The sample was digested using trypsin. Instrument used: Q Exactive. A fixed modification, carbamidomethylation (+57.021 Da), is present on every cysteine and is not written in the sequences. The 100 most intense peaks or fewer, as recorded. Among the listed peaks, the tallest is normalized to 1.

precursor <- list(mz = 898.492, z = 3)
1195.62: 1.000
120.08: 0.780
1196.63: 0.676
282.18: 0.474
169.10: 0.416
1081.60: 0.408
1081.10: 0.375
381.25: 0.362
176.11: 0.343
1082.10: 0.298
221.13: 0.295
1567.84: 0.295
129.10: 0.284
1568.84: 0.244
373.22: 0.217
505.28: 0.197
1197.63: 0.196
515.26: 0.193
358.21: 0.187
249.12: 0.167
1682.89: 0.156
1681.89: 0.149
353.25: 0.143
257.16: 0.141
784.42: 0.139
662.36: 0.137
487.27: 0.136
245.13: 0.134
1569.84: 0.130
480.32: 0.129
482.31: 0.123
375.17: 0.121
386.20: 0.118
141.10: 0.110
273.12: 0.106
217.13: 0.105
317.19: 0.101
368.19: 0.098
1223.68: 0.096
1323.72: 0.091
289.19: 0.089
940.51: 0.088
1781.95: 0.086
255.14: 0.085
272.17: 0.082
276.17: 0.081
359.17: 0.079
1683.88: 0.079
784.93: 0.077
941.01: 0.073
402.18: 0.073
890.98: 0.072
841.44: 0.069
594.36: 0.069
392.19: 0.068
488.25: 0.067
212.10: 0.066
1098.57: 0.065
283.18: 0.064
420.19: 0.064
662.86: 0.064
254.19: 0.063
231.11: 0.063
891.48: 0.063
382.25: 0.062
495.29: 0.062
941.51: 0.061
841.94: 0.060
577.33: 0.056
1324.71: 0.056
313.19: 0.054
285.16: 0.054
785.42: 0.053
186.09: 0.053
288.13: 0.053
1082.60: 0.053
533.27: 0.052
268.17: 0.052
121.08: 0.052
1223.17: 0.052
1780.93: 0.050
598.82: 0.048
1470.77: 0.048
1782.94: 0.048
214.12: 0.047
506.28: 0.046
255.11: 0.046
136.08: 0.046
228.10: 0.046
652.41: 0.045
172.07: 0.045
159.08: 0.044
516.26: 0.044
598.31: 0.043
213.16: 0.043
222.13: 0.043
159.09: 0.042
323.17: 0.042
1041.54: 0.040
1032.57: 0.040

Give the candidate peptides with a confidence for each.
FTGGGLPAIVVNPFKPGGCTAGLPLPR
Match probability: 0.99

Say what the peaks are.
y(2) = 272.17 | y(4) = 482.31 | y(6) = 652.41 | y(10) = 1041.54 | y(11) = 1098.57 | y(12) = 1195.62 | y(12) 2+ = 598.31 | y(13) = 1323.72 | y(13) 2+ = 662.36 | y(14) = 1470.77 | y(15) = 1567.84 | y(15) 2+ = 784.42 | y(16) = 1681.89 | y(16) 2+ = 841.44 | y(17) = 1780.93 | y(17) 2+ = 890.98 | y(18) 2+ = 940.51 | y(20) 2+ = 1032.57 | y(21) 2+ = 1081.10 | y(25) 2+ = 1223.17 | b(2) = 249.12 | b(5) = 420.19 | b(6) = 533.27 | b(13) = 1223.68 | y(2)-NH3 = 255.14 | b(2)-H2O = 231.11 | b(3)-H2O = 288.13 | b(5)-H2O = 402.18 | b(6)-H2O = 515.26 | a(2) = 221.13 | a(5) = 392.19 | a(6) = 505.28 | internal PA-CO = 141.10 | internal TG = 159.08 | internal PA = 169.10 | internal GGG = 172.07 | internal NP = 212.10 | internal IV = 213.16 | internal VN = 214.12 | internal PF-CO = 217.13 | internal PF = 245.13 | internal GLP = 268.17 | internal TGGG = 273.12 | internal FK = 276.17 | internal LPA = 282.18 | internal GGGL = 285.16 | internal VVN = 313.19 | internal NPF = 359.17 | internal PFK = 373.22 | internal PAIV = 381.25 | internal PAIVV = 480.32 | internal NPFK = 487.27 | internal PAIVVN = 594.36 | imm F = 120.08 | imm F M+1 = 121.08 | a(2) M+1 = 222.13 | internal LPA M+1 = 283.18 | internal PAIV M+1 = 382.25 | a(6) M+1 = 506.28 | b(6)-H2O M+1 = 516.26 | y(12) 2+ M+1 = 598.82 | y(13) 2+ M+1 = 662.86 | y(15) 2+ M+1 = 784.93 | y(15) 2+ M+2 = 785.42 | y(16) 2+ M+1 = 841.94 | y(17) 2+ M+1 = 891.48 | y(18) 2+ M+1 = 941.01 | y(18) 2+ M+2 = 941.51 | y(21) 2+ M+1 = 1081.60 | y(21) 2+ M+2 = 1082.10 | y(21) 2+ M+3 = 1082.60 | y(12) M+1 = 1196.63 | y(12) M+2 = 1197.63 | y(13) M+1 = 1324.71 | y(15) M+1 = 1568.84 | y(15) M+2 = 1569.84 | y(16) M+1 = 1682.89 | y(16) M+2 = 1683.88 | y(17) M+1 = 1781.95

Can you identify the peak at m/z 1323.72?
The peak at m/z 1323.72 comes from y(13), that is, the last 13 residues (KPGGCTAGLPLPR), charge 1+.

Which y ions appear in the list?
y2, y4, y6, y10, y11, y12, y13, y14, y15, y16, y17, y18, y20, y21 and y25.